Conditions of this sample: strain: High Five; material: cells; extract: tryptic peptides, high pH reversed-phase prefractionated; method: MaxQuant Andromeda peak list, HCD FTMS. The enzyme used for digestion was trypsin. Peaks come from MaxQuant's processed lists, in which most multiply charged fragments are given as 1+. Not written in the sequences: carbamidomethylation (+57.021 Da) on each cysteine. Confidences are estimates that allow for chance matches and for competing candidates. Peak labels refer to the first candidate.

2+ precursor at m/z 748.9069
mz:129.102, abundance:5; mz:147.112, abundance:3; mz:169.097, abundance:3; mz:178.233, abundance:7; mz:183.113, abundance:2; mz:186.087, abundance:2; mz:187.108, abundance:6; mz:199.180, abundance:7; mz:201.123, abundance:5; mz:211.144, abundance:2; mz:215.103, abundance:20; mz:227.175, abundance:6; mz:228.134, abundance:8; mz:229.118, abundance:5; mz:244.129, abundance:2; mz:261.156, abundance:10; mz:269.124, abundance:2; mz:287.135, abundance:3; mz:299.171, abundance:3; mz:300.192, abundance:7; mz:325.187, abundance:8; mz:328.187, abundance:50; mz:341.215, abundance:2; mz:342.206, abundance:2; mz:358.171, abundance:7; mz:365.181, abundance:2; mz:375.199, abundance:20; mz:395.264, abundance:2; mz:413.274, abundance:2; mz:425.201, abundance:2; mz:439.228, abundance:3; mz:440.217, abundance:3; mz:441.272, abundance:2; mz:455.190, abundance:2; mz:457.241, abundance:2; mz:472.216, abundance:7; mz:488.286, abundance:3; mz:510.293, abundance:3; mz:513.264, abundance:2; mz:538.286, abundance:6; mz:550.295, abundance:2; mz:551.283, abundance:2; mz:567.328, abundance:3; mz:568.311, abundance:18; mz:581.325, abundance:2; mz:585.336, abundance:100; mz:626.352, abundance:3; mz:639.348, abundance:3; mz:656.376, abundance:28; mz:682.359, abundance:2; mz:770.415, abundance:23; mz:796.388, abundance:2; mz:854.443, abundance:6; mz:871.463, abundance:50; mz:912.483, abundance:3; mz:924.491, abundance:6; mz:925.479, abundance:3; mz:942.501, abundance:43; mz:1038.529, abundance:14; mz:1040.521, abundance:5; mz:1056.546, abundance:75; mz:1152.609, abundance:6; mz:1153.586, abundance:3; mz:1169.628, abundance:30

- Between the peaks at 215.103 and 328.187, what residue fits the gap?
  The separation is 113.084, consistent with leucine or isoleucine (L/I) at residue mass 113.084.

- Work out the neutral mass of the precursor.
  The m/z less the proton mass (1.00728), all multiplied by 2, is 1495.799 Da.

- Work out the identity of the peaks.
  y1-H2O = 129.102; y1 = 147.112; internal-AP = 169.097; internal-NA = 186.087; a2 = 187.108; internal-IL-CO = 199.180; internal-DI-CO = 201.123; internal-PL = 211.144; b2 = 215.103; internal-IL = 227.175; internal-LN = 228.134; internal-DI = 229.118; y2-NH3 = 244.129; y2 = 261.156; internal-NAT-H2O = 269.124; internal-NAT = 287.135; internal-LNA = 299.171; a3 = 300.192; internal-PLN = 325.187; b3 = 328.187; y3-NH3 = 358.171; y3 = 375.199; a4 = 413.274; internal-PLNN = 439.228; b4 = 441.272; y4 = 488.286; b5-NH3 = 538.286; y5-NH3 = 568.311; y5 = 585.336; b6 = 626.352; y6-NH3 = 639.348; y6 = 656.376; y7 = 770.415; y8-NH3 = 854.443; y8 = 871.463; b9 = 912.483; y9-H2O = 924.491; y9-NH3 = 925.479; y9 = 942.501; y10-H2O = 1038.529; y10 = 1056.546; y11-NH3 = 1152.609; y11 = 1169.628

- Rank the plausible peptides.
  VDILNATNAPLNNK 99%

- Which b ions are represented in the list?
  b2, b3, b4, b6 and b9.

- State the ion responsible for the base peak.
  The identity of the m/z 585.336 peak is y5: the last 5 residues (PLNNK), charge 1+.